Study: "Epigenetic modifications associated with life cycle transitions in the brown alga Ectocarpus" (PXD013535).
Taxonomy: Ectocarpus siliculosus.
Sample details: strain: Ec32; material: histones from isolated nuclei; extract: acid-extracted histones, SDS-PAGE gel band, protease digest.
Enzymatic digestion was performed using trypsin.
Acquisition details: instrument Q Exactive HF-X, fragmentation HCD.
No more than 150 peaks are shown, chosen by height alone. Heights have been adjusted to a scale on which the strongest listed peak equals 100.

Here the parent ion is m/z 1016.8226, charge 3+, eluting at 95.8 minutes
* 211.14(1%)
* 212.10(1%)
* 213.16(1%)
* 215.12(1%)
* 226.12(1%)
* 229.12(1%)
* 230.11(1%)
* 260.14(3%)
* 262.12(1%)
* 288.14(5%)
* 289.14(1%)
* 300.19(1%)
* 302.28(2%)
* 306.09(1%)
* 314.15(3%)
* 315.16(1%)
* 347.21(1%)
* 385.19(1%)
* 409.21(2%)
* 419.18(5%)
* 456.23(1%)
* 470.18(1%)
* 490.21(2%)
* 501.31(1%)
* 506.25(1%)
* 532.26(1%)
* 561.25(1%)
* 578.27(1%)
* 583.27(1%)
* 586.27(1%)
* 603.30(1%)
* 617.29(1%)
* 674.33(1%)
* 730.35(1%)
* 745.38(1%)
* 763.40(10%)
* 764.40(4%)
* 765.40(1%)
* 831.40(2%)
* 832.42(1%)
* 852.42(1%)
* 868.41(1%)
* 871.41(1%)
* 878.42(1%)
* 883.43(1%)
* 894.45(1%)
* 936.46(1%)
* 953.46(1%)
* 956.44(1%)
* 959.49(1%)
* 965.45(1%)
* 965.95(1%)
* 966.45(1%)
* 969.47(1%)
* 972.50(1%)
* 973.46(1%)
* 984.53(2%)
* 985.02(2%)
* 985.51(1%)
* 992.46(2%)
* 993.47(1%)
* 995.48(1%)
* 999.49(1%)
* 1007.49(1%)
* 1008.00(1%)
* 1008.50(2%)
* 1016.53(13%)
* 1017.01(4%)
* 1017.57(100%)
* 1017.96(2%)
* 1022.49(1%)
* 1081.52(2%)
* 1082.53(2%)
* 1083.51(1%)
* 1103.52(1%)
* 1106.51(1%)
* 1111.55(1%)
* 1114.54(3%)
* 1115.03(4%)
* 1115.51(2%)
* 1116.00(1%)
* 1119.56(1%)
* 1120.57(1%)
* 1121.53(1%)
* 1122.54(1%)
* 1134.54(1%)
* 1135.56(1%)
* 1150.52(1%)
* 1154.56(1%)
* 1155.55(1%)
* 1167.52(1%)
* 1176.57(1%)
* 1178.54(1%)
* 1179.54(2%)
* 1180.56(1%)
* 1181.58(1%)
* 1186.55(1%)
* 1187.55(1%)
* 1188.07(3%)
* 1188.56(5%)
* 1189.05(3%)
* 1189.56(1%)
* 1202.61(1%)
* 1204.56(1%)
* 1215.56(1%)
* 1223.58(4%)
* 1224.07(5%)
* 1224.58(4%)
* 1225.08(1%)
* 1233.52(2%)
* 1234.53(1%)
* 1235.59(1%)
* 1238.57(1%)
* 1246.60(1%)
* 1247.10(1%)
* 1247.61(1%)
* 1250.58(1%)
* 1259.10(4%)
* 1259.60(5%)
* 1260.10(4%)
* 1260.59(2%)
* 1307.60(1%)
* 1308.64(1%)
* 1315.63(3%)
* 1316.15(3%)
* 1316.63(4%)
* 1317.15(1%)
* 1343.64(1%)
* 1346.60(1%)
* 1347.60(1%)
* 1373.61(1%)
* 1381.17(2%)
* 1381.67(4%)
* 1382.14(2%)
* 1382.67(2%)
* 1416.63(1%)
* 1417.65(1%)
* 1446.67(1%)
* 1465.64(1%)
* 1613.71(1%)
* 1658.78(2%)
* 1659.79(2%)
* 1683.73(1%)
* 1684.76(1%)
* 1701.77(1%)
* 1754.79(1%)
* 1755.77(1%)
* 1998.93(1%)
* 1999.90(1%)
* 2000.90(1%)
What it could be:
1. IC(pam)MLAAFGQITQHFTHWNDPSGIFDK, 75%
Identified fragments:
ion	m/z
y7	763.40
b3	419.18
b2	288.14
y22++ iso1	1259.60
y20++ iso1	1188.56
y21++	1223.58
y22++ iso2	1260.10
y11 iso1	1316.63
y7 iso1	764.40
y24++ iso1	1381.67
y22++	1259.10
y11	1315.63
y20++	1188.07
a2	260.14
y19++	1114.54
y24++	1381.17
y3	409.21
y20-NH3++	1179.54
int C(pam)MLA	490.21
y22++ iso3	1260.59
y9	992.46
b8	878.42
y16++ iso1	965.95
y12	1416.63
y10	1178.54
y22-NH3++	1250.58
y16++ iso2	966.45
b4	532.26
y14-NH3	1683.73
y16++	965.45
int C(pam)M	306.09
b5	603.30
y9 iso1	993.47
int TQ-H2O	212.10
b10 iso1	1120.57
y16-H2O++	956.44
b19-H2O++	1134.54
b6	674.33
b21++	1235.59
b10	1119.56
b11-H2O	1202.61
b2 iso1	289.14
y7-H2O	745.38
y7 iso2	765.40
int TQ	230.11